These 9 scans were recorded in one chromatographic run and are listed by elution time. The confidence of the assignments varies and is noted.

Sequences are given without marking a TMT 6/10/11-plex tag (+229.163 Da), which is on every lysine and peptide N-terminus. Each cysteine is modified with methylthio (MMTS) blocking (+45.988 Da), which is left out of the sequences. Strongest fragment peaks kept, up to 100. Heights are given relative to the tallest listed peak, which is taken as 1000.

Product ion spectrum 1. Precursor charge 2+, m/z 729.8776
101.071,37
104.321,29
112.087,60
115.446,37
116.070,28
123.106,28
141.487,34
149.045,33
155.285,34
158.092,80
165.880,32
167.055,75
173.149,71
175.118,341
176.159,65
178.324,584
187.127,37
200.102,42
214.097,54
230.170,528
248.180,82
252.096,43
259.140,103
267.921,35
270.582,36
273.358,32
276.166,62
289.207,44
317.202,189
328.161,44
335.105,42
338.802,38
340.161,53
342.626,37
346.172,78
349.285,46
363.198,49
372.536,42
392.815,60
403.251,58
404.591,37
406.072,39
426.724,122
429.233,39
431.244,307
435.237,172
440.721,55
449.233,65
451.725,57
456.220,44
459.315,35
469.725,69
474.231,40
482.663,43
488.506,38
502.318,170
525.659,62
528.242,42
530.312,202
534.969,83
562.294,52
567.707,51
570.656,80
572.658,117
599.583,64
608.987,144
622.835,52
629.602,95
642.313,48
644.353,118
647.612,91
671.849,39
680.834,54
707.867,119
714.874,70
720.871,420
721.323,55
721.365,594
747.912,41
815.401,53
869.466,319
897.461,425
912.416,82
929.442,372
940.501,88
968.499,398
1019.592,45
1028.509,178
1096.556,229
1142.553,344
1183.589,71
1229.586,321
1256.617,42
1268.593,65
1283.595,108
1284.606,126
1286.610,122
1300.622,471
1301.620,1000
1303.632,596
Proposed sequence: SNVND[-18.0106]GVAQSTR (confidence 85%)
Formula: C56[13C]4H100N19[15N]O22
Taxon: Mus musculus
Precursor neutral mass: 1457.741 Da
Fragment assignments:
p-NH3++	721.365
tag ion	230.170
b7	897.461
p-H2O++	720.871
b8	968.499
y9	929.442
y11	1142.553
y1	175.118
a7	869.466
b2	431.244
b9	1096.556
b3	530.312
b1	317.202
y10	1028.509
a3	502.318
b4	644.353
y2-NH3	259.140
a8	940.501
y9-NH3	912.416
y1-NH3	158.092
y3-NH3	346.172
b10	1183.589
y2	276.166
immonium R-NH3	112.087
a2	403.251
y8	815.401
y5	562.294
y3	363.198
y9-H2O++	456.220
a1	289.207
internal NVN	328.161
y4-NH3	474.231
immonium Q	101.071

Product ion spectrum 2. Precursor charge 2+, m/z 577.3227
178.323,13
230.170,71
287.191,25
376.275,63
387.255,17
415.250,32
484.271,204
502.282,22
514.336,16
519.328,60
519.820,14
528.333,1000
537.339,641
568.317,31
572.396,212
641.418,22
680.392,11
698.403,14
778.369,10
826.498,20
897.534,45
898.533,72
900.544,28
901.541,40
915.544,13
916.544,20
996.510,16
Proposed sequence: GAGS[+79.9663]PVK (confidence 98%)
Formula: C42[13C]8H87N10[15N]2O16P
Taxon: Mus musculus
Precursor neutral mass: 1152.631 Da
Fragment assignments:
p-H3PO4++	528.333
y3	572.396
b4-H3PO4	484.271
tag ion	230.170
y1	376.275
b3	415.250
p-H2O++	568.317
b1	287.191
y4-H3PO4	641.418
a3	387.255
b6-H3PO4	680.392
b6	778.369

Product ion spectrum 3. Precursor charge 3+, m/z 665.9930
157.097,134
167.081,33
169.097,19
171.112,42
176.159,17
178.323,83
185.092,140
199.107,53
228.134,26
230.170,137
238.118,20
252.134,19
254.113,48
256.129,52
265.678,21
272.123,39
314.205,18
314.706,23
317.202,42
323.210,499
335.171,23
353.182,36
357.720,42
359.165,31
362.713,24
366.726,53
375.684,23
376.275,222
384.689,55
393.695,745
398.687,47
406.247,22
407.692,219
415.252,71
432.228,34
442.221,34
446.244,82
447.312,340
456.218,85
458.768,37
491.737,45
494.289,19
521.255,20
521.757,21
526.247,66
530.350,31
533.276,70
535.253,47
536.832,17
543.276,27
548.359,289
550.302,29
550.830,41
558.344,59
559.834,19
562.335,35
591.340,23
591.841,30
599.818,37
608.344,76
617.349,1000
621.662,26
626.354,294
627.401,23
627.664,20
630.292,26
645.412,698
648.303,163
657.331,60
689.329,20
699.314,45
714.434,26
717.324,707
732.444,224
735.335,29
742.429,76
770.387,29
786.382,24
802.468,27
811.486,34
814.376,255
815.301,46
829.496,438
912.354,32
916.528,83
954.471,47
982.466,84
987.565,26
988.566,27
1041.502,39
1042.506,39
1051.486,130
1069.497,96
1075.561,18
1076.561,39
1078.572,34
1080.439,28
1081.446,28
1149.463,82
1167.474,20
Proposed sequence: SQ[+0.9840]S[+79.9663]DSPPASPSPTAK (confidence 90%)
Formula: C76[13C]8H137N18[15N]2O33P
Taxon: Mus musculus
Precursor neutral mass: 1994.957 Da
Fragment assignments:
b5-H3PO4	717.324
y4	645.412
y4++	323.210
y6	829.496
y2	447.312
y3	548.359
b6-H3PO4	814.376
y5	732.444
y1	376.275
internal SP	185.092
tag ion	230.170
internal SP-CO	157.097
b9-H3PO4	1069.497
b8-H3PO4	982.466
y7	916.528
b2	446.244
b9-H2O	1149.463
y6++	415.252
y5++	366.726
internal PT	199.107
internal PAS	256.129
internal SPS-H2O	254.113
b5	815.301
y5-H2O++	357.720
internal PT-CO	171.112
b1	317.202
internal SPS	272.123
y7++	458.768
internal SPPA	353.182
y6-H2O	811.486
internal SP-H2O	167.081
b6	912.354
y3-H2O	530.350
y10++ iso1	591.841
b8 iso1	1081.446
b8	1080.439
y8 iso1	988.566
y5-H2O	714.434
b4-H3PO4	630.292
y8	987.565
y10++	591.340
y4-H2O	627.401
y6-H2O++	406.247
y3-H2O++	265.678
b9	1167.474
internal PAS-H2O	238.118
y8++	494.289
internal PA	169.097
y4-H2O++	314.205

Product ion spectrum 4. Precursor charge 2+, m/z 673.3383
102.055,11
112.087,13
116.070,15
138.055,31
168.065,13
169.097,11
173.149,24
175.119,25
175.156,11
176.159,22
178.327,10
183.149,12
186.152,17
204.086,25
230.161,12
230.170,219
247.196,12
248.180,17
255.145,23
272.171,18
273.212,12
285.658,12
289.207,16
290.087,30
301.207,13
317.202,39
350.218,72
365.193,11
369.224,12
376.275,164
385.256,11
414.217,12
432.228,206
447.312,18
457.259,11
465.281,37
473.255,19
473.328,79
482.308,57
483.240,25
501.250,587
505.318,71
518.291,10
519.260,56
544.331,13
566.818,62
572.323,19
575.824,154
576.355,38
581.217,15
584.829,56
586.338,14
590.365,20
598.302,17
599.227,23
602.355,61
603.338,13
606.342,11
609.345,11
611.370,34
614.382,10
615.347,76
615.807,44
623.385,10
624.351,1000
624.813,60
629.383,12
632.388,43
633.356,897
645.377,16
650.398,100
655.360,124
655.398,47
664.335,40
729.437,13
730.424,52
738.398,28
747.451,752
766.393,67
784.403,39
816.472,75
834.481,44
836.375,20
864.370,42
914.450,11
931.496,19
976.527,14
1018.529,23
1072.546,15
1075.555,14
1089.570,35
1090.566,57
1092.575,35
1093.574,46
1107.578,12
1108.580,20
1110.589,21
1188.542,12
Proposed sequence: SDS[+79.9663]PPAPLRP (confidence 99%)
Formula: C53[13C]4H94N14[15N]O20P
Taxon: Mus musculus
Precursor neutral mass: 1344.662 Da
Fragment assignments:
p-H3PO4++	624.351
y7	747.451
b3-H3PO4	501.250
tag ion	230.170
b2	432.228
y6	650.398
y8-H3PO4	816.472
b6-H3PO4	766.393
b9-H3PO4++	566.818
y4	482.308
y7-NH3	730.424
b9++	615.807
internal PPAPLR	632.388
b6	864.370
p-H2O++	664.335
b1	317.202
y4-NH3	465.281
b3	599.227
y2-NH3	255.145
a6	836.375
y9-H3PO4	931.496
y2	272.171
b4-H3PO4	598.302
a1	289.207
b3-H2O	581.217
y1	116.070
b8-H3PO4	976.527
immonium R-NH3	112.087
b2-H2O	414.217
y8	914.450
internal PA	169.097
y3	385.256

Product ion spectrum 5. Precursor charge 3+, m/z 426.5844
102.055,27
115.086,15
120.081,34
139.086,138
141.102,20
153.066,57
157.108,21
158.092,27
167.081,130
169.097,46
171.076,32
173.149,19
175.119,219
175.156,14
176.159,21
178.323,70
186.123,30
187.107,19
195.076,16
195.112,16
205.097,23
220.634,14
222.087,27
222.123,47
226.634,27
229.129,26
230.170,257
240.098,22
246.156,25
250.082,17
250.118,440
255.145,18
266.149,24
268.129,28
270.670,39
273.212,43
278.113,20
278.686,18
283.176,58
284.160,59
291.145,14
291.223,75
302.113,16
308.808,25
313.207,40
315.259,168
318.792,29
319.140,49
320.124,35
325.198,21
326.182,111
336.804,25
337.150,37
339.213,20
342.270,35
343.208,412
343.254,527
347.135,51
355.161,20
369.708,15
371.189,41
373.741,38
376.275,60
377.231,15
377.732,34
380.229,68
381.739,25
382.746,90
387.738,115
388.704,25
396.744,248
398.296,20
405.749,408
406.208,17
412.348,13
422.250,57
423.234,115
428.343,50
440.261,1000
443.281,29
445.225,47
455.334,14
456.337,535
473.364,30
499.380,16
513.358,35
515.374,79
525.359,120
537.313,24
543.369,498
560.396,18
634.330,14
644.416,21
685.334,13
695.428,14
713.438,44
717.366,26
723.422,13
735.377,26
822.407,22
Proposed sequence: ILSES[-18.0106]PPPAR (confidence 70%); or ILSE[-18.0106]SPPPAR (confidence 15%)
Positional isomers that this scan does not fully resolve.
Taxon: Mus musculus
Precursor neutral mass: 1276.731 Da
Fragment assignments for the leading candidate:
y4	440.261
b2	456.337
b1	343.254
b3	543.369
y3	343.208
tag ion	230.170
y1	175.119
a1	315.259
internal S[-18.0106]P-CO	139.086
internal S[-18.0106]P	167.081
b3-H2O	525.359
y4-NH3	423.234
y3-NH3	326.182
a3	515.374
y4-H2O	422.250
a2	428.343
internal PA	169.097
immonium E	102.055
y1-NH3	158.092
y7	735.377
y2-NH3	229.129
y7-H2O	717.366
y2	246.156
internal PPA	266.149
y5	537.313
y8	822.407
y1-H2O	157.108
y3-H2O	325.198
internal PA-CO	141.102
internal PP	195.112
y4++	220.634
b5-H2O	723.422

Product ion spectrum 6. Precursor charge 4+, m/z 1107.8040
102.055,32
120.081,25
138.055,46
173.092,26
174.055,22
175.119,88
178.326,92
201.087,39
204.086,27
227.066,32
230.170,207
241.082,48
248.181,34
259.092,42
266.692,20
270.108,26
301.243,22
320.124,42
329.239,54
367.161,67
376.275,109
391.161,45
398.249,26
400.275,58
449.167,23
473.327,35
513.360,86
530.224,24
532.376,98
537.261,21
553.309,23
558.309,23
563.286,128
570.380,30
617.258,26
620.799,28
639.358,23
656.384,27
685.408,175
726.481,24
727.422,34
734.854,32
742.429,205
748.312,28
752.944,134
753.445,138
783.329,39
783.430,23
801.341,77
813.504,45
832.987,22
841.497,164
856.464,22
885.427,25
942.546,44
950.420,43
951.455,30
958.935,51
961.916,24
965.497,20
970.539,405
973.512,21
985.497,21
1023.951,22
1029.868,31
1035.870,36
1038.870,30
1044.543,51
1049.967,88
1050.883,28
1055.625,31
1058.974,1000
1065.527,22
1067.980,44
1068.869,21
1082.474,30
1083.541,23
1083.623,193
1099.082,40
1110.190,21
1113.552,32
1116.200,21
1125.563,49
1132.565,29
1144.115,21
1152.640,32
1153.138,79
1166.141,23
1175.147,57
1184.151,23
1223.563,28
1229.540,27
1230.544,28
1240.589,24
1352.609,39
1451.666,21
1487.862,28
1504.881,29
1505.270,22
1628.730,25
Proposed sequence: VALGDGVQ[+0.9840]LPPGDY[+79.9663]S[+79.9663]TTPGGTLFSTTPGGTRIIYDRK via the M+1 peak (confidence 90%)
Formula: C185[13C]8H308N46[15N]2O66P2
Taxon: Mus musculus
Precursor neutral mass: 4427.187 Da (M+1 peak)
Fragment assignments:
b8	970.539
tag ion	230.170
b6	742.429
b9	1083.623
b5	685.408
b7	841.497
y11++ iso1	753.445
y11++	752.944
y1	376.275
y2	532.376
b3	513.360
internal PPGD	367.161
b2	400.275
y20-NH3++	1175.147
b1	329.239
a7	813.504
a8	942.546
a9	1055.625
b4	570.380
y11	1504.881
y11-NH3	1487.862
internal PGD	270.108
y7+++	398.249
immonium F	120.081
a1	301.243
y2++	266.692

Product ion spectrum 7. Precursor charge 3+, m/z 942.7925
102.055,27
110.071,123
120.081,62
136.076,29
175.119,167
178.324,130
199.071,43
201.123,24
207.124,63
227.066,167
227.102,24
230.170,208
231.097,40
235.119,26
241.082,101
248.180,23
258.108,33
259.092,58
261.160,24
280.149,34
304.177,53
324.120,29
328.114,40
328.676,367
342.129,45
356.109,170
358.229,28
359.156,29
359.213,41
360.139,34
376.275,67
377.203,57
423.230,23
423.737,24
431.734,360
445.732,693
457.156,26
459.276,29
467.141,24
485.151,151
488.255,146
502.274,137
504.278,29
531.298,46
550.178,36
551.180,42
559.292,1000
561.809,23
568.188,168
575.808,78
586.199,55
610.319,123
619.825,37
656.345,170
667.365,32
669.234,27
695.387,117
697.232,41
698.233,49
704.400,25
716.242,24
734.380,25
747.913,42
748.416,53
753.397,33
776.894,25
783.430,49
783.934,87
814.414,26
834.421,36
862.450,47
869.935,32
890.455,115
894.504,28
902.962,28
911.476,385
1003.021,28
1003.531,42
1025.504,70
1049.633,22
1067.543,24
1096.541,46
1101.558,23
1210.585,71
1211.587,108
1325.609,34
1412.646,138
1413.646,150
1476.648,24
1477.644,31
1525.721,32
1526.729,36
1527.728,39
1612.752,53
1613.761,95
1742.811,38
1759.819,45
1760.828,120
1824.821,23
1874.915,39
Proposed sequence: Q[+0.9840]EAPPHIFSISDNAYQFM[+15.9949]LTDR (confidence 95%)
Formula: C123[13C]4H189N30[15N]O40S
Precursor neutral mass: 2825.356 Da
Fragment assignments:
b3	559.292
b6++	445.732
tag ion	230.170
b4	656.345
y1	175.119
y12-CH4SO iso1	1413.646
b2	488.255
y12-CH4SO	1412.646
b7++	502.274
b9-H2O++	610.319
immonium H	110.071
internal PHIFSI	695.387
b6	890.455
y14-CH4SO iso1	1613.761
b8++	575.808
y10-CH4SO	1210.585
y8-CH4SO	1025.504
immonium F	120.081
y14-CH4SO	1612.752
y9-CH4SO	1096.541
a3	531.298
y15-CH4SO	1759.819
b7	1003.531
b1	359.213
y13-CH4SO iso2	1527.728
y13-CH4SO iso1	1526.729
y11-CH4SO	1325.609
b5	753.397
y13-CH4SO	1525.721
y12 iso1	1477.644
y4	504.278
immonium Y	136.076
immonium E	102.055
b12++	776.894
y6-CH4SO	734.380
y12	1476.648

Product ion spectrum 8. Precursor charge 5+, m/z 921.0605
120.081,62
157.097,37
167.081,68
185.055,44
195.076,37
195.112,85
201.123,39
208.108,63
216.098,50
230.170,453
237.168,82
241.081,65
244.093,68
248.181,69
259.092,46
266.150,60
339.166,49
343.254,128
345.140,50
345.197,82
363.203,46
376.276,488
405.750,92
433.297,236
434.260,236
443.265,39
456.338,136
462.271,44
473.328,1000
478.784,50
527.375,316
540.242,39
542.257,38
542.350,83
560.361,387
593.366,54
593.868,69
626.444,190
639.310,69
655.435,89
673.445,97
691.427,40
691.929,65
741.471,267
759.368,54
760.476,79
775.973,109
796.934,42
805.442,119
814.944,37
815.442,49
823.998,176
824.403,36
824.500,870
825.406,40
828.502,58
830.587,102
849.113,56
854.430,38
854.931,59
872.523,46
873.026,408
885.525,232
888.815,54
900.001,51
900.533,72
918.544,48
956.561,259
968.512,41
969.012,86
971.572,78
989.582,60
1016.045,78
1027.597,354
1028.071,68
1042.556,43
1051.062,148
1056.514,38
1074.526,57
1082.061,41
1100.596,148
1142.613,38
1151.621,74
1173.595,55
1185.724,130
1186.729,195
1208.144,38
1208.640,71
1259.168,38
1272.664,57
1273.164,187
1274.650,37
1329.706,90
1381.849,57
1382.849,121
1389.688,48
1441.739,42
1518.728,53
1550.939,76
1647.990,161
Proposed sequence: LLAVDSGAAPSDDKGSSAVTNELCSPPGSS[+79.9663]NVAGTSLSPK via the M+1 peak (confidence 35%); or LLAVDSGAAPSDDKGSSAVTNELCSPPGS[+79.9663]SNVAGTSLSPK via the M+1 peak (confidence 35%); or LLAVDSGAAPSDDKGSSAVTNELCS[+79.9663]PPGSSNVAGTSLSPK via the M+1 peak (confidence 15%); or LLAVDSGAAPSDDKGSSAVTN[+0.9840]ELCSPPGS[+79.9663]SNVAGTSLSPK (confidence 10%)
Taxon: Mus musculus
Precursor neutral mass: 4600.266 Da (M+1 peak)
Fragment assignments for the leading candidate:
y2	473.328
y1	376.276
tag ion	230.170
y3	560.361
b9	1027.597
b3	527.375
b5	741.471
b8	956.561
b7	885.525
b4	626.444
b22++ iso1	1273.164
b19++	1100.596
b18++	1051.062
b2	456.338
b1	343.254
y15-H3PO4++	805.442
y4	673.445
y4-H2O	655.435
internal PP	195.112
y3-H2O	542.350
y2++	237.168
y5	760.476
y8-H2O	971.572
y7-H2O	900.533
b21++ iso1	1208.640
internal NE	244.093
y8	989.582
y15++ iso1	854.931
b6	828.502
b22++	1272.664
b14++	900.001
internal TN	216.098
internal TNE	345.140
internal SPPG	339.166
y7	918.544
b18-NH3++	1042.556
b13	1441.739
internal VT	201.123
b21++	1208.144
b20-NH3++	1142.613
y15++	854.430

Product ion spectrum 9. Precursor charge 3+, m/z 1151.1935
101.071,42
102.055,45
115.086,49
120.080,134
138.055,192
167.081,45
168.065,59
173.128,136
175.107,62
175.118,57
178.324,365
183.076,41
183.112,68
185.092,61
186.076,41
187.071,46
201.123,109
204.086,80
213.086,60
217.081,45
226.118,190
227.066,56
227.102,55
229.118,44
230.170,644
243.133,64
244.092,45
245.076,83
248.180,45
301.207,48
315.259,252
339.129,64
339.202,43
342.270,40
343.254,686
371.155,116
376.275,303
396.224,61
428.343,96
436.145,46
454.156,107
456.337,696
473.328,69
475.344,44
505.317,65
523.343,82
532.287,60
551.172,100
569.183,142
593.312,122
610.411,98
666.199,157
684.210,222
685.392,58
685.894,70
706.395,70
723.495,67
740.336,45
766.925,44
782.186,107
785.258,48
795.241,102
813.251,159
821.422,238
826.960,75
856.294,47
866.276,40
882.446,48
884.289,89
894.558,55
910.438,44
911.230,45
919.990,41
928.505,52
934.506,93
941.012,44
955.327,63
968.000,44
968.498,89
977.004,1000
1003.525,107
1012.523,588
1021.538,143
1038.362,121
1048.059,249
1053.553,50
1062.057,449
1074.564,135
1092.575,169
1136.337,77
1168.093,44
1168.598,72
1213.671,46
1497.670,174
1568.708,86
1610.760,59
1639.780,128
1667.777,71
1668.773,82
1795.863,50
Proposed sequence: IIPGIGNFGDRYFGTDAVPDGS[+79.9663]DDDEAATVG via the M+1 peak (confidence 70%); or IIPGIGNFGDRYFGTDAVPDGSDDDEAAT[+79.9663]VG via the M+1 peak (confidence 15%)
Positional isomers that this scan does not fully resolve.
Taxon: Mus musculus
Precursor neutral mass: 3450.559 Da (M+1 peak)
Fragment assignments for the leading candidate:
b16++	977.004
b2	456.337
b1	343.254
tag ion	230.170
b17++	1012.523
b18++	1062.057
a1	315.259
immonium F	120.080
b17-H2O++	1003.525
b4	610.411
a2	428.343
b16-NH3++	968.498
b20++ iso1	1168.598
b11++ iso1	685.894
b5	723.495
y2	175.107
b11++	685.392
b7	894.558
b18-NH3++	1053.553
b10	1213.671
immonium E	102.055
b20++	1168.093
b16-H2O++	968.000
b12++	766.925

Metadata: organism=Mus musculus. Tissue proteins extracted, trypsin digested, TMT 10-plex labeled and pooled; acetyl-lysine immunoaffinity enrichment, then TiO2 phosphopeptide enrichment of flow-through; 2D nanoLC-MS/MS on Dionex UltiMate 3000 with Orbitrap Fusion Lumos, MS2 quantification. Experimental condition: strain: C57BL/6J; material: quadriceps muscle; extract: TiO2 phosphopeptide enrichment (acetyl-lysine flow-through); sex: female; mixed groups: young, aged, aged + Corylin, pooled reference. Proteolysis was carried out with trypsin. Acquisition was done on Orbitrap Fusion Lumos.